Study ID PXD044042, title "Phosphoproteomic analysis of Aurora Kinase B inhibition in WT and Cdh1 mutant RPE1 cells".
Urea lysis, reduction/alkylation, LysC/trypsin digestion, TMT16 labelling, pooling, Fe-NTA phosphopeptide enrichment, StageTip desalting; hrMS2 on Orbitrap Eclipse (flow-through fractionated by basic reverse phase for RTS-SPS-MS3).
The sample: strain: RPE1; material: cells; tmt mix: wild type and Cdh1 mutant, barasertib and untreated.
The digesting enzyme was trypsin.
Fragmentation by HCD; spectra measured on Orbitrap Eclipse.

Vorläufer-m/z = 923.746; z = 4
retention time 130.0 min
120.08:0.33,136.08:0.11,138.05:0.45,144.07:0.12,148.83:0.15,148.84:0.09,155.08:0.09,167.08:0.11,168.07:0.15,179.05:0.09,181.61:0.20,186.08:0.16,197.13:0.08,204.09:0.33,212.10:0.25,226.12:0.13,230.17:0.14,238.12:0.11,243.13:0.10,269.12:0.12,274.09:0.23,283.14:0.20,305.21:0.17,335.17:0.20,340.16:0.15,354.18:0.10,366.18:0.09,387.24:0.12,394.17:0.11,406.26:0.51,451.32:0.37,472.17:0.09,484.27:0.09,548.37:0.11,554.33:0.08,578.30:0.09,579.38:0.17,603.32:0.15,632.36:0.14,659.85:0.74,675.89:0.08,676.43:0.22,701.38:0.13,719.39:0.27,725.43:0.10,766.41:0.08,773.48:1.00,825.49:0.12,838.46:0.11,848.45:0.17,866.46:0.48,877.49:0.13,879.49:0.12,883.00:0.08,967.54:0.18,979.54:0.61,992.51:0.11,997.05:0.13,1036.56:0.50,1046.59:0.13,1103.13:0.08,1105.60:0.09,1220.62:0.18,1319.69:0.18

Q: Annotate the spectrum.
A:
451.32 → y1+ +K[TMTpro]
579.38 → y3+ +GA
676.43 → y4+ +P
773.48 → y5+ +P
387.24 → y5++
603.32 → y9++
406.26 → b1+ +[TMTpro]-T
632.36 → b3+ +PE
719.39 → b4+ +S
866.46 → b5+ +F
979.54 → b6+ +L
1036.56 → b7+ +G
554.33 → y9-H3PO4++
675.89 → y11-H3PO4++
725.43 → y12-H3PO4++
825.49 → y14-H3PO4++
883.00 → y15-H3PO4++
997.05 → y17-H3PO4++
1046.59 → y18-H3PO4++
1103.13 → y19-H3PO4++
1319.69 → y23-H2O++
701.38 → b4-H2O+
848.45 → b5-H2O+
838.46 → a5+
155.08 → internal GP
212.10 → internal PN
226.12 → internal PGA
269.12 → internal GPN
283.14 → internal PNA
340.16 → internal GPNA
354.18 → internal PNAA
120.08 → imm. F
305.21 → tag ion

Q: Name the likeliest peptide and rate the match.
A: [TMTpro]-TPESFLGPNAALVDLDSLVSRPGPT[Phospho]PPGAK[TMTpro]
Confidence in the match: 95%
Other contenders: n/a

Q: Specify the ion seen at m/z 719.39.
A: m/z 719.39 is assigned as b4+, that is, the first 4 residues (TPES), charge 1+.